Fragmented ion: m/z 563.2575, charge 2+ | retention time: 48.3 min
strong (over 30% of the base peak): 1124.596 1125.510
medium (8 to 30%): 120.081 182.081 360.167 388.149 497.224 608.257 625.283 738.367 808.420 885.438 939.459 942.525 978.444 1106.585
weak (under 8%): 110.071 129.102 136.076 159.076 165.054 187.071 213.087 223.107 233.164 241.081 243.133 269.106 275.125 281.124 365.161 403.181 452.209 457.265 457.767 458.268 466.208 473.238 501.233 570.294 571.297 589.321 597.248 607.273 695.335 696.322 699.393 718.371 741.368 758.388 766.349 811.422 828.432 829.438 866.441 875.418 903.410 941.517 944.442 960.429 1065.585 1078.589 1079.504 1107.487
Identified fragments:
| m/z | ion |
|---|---|
| 223.107 | y2 |
| 360.167 | y3 |
| 497.224 | y4 |
| 625.283 | y5 |
| 738.367 | y6 |
| 885.438 | y7 |
| 241.081 | b2 |
| 388.149 | b3 |
| 501.233 | b4 |
| 766.349 | b6 |
| 903.410 | b7 |
| 452.209 | b7^2+ |
| 960.429 | b8 |
| 608.257 | y5-NH3 |
| 213.087 | a2 |
| 473.238 | a4 |
| 875.418 | a7 |
| 1125.510 | precursor |
| 403.181 | QHH internal |
| 110.071 | imm. H |
| 120.081 | imm. F |
Potential peptides:
#1 [Gln->pyro-Glu]-QEFIQHHGF (prob. 0.99)
Molecular formula: C53H68N14O14; Monoisotopic mass: 1124.5039 Da; Intensity explained: 44%; Bond coverage: 7 of 8; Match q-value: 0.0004; Residues the ladder does not order: Q1-E2

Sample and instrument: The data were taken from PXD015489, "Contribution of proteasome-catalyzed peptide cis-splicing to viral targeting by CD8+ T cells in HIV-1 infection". Sample from Homo sapiens. Experimental condition: strain: C8166; material: T cell line cells; treatment: uninfected; extract: HLA class I-bound peptides (W6/32 immunoprecipitation). The peptides were measured without protease digestion. The data come from Orbitrap Fusion Lumos.